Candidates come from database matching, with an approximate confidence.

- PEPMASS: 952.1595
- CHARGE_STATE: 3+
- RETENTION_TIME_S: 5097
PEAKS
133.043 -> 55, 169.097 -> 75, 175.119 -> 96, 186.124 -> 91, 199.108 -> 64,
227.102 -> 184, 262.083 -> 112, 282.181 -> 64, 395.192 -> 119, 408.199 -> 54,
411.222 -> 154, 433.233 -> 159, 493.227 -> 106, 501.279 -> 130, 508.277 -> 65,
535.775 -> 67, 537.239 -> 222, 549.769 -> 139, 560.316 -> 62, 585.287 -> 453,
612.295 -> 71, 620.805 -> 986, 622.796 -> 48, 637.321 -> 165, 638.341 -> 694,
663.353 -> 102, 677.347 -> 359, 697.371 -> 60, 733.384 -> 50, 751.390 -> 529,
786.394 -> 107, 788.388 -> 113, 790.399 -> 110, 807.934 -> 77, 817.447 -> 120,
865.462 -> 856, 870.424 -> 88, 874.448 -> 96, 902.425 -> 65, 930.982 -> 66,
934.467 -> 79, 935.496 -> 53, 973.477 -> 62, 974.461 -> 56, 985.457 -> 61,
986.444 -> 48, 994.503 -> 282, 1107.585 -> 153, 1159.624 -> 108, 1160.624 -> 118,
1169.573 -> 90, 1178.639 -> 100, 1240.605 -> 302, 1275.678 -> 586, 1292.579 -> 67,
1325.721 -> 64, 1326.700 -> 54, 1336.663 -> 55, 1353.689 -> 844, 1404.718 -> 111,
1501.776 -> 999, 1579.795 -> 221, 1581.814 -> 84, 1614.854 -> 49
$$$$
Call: NVGHEPHVDLAALPEPALEPAHAGSGIR (confidence 99%)
Modified residues: none | Theoretical neutral mass: 2853.4522 Da | Bonds covered: 17 of 27 | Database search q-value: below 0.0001 | Neutral mass: 2853.457 Da | Order not shown by the fragments: N1-H4, P6-V8, P20-A21, A23-I27
Ion assignments: 175.119 = y1 +R, 560.316 = y6, 697.371 = y7 +H, 865.462 = y9 +PA, 433.233 = y9 2+, 994.503 = y10 +E, 1107.585 = y11 +L, 1178.639 = y12 +A, 1275.678 = y13 +P, 638.341 = y13 2+, 1404.718 = y14 +E, 1501.776 = y15 +P, 751.390 = y15 2+, 1614.854 = y16 +L, 807.934 = y16 2+, 1159.624 = y23 2+, 408.199 = b4, 537.239 = b5 +E, 870.424 = b8 +PHV, 985.457 = b9 +D, 493.227 = b9 2+, 549.769 = b10 2+ +L, 1169.573 = b11 +A, 585.287 = b11 2+, 1240.605 = b12 +A, 620.805 = b12 2+, 1353.689 = b13 +L, 677.347 = b13 2+, 1579.795 = b15 +PE, 790.399 = b15 2+, 874.448 = b17 2+ +PA, 930.982 = b18 2+ +L, 1160.624 = y12-H2O, 612.295 = b12-NH3 2+, 1336.663 = b13-NH3, 186.124 = a2, 169.097 = internal PA, 199.108 = internal EP-CO, 227.102 = internal EP, 282.181 = internal ALP, 395.192 = internal PEPA, 411.222 = internal ALPE, 508.277 = internal PEPAL, 637.321 = internal PEPALE

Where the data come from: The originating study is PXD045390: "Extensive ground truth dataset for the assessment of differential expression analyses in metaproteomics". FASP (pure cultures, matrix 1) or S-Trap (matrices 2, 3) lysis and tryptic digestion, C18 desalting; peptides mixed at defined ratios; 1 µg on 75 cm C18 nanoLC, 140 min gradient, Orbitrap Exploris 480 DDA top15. Proteins were digested with trypsin. The instrument in this experiment was Orbitrap Exploris 480; ions were fragmented by HCD.